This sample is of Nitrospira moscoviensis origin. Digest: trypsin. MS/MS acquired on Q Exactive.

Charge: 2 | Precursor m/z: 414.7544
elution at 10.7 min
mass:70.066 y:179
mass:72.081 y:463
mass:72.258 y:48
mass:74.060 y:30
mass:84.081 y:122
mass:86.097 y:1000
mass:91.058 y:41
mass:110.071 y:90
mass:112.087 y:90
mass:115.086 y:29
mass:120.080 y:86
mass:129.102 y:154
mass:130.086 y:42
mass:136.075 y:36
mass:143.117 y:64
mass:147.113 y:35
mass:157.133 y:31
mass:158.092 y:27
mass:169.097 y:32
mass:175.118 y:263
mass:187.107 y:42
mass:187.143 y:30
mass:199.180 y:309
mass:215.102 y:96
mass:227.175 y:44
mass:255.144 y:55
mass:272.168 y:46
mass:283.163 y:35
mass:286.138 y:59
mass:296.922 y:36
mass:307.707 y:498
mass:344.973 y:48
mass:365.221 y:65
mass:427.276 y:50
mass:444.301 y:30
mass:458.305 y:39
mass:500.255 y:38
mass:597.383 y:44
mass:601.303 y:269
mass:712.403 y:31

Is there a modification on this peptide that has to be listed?
The answer is no.

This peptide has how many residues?
Length: 7 residues.

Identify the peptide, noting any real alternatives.
VDAVLRR [98%]

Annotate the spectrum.
175.118  y1 +R
444.301  y3 +LR
307.707  y5++ +AV
365.221  y6++ +D
215.102  b2 +VD
286.138  b3 +A
158.092  y1-NH3
427.276  y3-NH3
597.383  y5-NH3
712.403  y6-NH3
187.107  a2
72.081  V immonium
86.097  L/I immonium
112.087  R-NH3 immonium